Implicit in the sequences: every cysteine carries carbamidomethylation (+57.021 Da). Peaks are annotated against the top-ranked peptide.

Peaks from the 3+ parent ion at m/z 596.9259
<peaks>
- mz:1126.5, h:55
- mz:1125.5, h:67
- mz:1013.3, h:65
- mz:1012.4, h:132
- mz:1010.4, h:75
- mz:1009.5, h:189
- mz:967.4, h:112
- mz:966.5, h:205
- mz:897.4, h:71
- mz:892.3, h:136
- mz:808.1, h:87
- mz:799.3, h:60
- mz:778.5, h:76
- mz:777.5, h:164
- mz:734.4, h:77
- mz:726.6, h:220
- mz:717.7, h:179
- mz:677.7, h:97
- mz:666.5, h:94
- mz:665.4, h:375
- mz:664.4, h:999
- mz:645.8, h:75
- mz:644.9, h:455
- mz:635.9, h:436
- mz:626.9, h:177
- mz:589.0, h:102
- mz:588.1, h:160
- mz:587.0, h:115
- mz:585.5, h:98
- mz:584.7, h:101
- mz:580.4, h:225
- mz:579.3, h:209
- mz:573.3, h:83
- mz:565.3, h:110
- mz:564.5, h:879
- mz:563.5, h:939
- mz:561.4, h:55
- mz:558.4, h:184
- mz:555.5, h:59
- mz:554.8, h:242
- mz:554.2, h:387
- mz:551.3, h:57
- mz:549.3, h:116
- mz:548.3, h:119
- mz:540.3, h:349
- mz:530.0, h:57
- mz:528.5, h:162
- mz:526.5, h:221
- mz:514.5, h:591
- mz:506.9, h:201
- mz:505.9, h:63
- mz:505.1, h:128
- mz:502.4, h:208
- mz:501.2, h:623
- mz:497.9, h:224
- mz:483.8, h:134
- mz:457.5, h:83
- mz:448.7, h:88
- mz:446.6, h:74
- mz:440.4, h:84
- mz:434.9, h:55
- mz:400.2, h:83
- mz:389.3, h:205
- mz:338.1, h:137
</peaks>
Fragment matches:
y2 +YR 338.1
y3 +Y 501.2
y4 +Y 664.4
y5 +L 777.5
y5²⁺ 389.3
y6 +D 892.3
y6²⁺ 446.6
y7²⁺ +Y 528.5
b6 734.4
b7 +Y 897.4
b8 +D 1012.4
b8²⁺ 506.9
b9 +L 1125.5
b9²⁺ 563.5
b10²⁺ +Y 644.9
b11²⁺ +Y 726.6
b7-H3PO4²⁺ 400.2
b7-H2O²⁺ 440.4
b8-H2O²⁺ 497.9
b9-H3PO4²⁺ 514.5
b9-H2O²⁺ 554.2
b10-H2O²⁺ 635.9
b11-H3PO4²⁺ 677.7
b12²⁺ or y12-H2O²⁺ 808.1
y3 isotope 502.4
y4 isotope 665.4
y5 isotope 778.5
b8 isotope 1013.3
b9 isotope 1126.5
Putative IDs:
1. RTPS[Phospho]PDYDLYYYR	very likely
2. RT[Phospho]PSPDYDLYYYR	long shot
The peaks do not settle the modification site.
Theoretical neutral mass: 1787.7556 Da; Mass error: +0.1 ppm; Explained intensity: 59%; Organism: Mus musculus; Observed mass: 1787.756 Da; Residues whose order the peaks leave open: R1-D6, Y12-R13

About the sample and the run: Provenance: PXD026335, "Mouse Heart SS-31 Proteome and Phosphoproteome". The sample derives from Mus musculus. The peptides result from digestion with trypsin. Frag. method: CID. Fragment masses are of low resolution, good to about 0.5 m/z.